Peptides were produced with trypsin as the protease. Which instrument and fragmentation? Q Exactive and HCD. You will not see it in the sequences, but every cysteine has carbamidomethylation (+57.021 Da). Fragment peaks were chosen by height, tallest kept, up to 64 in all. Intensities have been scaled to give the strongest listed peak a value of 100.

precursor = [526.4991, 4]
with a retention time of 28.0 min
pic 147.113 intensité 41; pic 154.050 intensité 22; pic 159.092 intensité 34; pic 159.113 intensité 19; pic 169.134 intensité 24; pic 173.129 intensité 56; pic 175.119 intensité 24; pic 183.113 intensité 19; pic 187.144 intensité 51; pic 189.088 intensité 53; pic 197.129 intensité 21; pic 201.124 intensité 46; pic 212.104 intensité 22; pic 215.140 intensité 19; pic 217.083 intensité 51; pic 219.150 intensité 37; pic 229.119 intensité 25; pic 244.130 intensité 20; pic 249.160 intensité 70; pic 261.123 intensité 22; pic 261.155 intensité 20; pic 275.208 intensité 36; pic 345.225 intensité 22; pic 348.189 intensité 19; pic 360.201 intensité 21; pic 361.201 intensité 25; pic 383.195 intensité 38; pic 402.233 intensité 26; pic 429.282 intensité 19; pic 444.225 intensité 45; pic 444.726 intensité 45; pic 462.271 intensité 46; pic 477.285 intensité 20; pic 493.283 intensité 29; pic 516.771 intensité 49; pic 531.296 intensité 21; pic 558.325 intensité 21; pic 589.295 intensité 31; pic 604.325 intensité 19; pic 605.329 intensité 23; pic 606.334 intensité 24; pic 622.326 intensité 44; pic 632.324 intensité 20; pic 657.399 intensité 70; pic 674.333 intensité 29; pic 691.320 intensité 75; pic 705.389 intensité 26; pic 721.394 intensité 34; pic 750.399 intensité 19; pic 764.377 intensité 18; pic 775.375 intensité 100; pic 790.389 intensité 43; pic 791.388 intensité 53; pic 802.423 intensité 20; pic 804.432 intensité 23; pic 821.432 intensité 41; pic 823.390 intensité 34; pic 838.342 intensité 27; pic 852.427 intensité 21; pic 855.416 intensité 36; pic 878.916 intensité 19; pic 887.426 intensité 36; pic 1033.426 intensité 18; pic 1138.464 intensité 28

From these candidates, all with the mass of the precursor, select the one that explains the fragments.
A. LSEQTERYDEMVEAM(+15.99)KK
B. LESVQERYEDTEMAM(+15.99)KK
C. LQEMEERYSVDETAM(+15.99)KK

Chosen: A (LSEQTERYDEMVEAM(+15.99)KK). Matching b and y ions: 8 for A, 4 for B and 3 for C.

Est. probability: 98%
Interpreted peaks:
147.11 y(1)
173.13 a(2)
183.11 b(2)-H2O
201.12 b(2)
275.21 y(2)
361.20 y(6)(2+)
429.28 y(4)-CH4SO
493.28 y(4)
558.33 y(5)-CH4SO
622.33 y(5)
657.40 y(6)-CH4SO
721.39 y(6)
791.39 y(13)-CH4SO(2+)
823.39 y(13)(2+)